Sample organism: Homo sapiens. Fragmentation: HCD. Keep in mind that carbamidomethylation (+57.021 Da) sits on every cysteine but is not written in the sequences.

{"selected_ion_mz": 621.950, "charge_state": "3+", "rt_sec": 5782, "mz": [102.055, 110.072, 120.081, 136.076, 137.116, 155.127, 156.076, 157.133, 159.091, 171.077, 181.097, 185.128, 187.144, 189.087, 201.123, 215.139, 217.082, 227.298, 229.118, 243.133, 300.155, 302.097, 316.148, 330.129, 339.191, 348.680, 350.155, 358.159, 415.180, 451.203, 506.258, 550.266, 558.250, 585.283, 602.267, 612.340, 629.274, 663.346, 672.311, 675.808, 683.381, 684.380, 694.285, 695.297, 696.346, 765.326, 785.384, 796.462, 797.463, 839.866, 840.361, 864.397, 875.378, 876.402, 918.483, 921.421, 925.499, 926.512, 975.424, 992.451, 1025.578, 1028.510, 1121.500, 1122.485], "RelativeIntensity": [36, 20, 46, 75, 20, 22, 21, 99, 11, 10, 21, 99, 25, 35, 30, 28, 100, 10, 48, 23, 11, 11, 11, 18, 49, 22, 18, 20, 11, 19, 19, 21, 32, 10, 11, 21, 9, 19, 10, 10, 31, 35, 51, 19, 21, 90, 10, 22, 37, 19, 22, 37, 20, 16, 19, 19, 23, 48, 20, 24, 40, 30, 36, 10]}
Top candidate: LADDVDLEQVANETHGH via the M+1 peak (80%) / LADDVDLEQ[Deamidated]VANETHGH (10%)
The 1 Da shift has two readings: isotope or deamidation.
Organism: Homo sapiens
Peak assignments, assuming the first: 102.055 = imm. E, 110.072 = imm. H, 156.076 = y1, 157.133 = a2, 185.128 = b2, 300.155 = b3, 302.097 = ADD internal, 330.129 = DDV internal, 350.155 = y3, 358.159 = DLE internal, 415.180 = b4, 451.203 = y4, 629.274 = b6, 694.285 = y6, 765.326 = y7, 839.866 = y15++, 840.361 = y15++ M+1, 864.397 = y8, 875.378 = y16++, 975.424 = y9-NH3, 992.451 = y9, 1121.500 = y10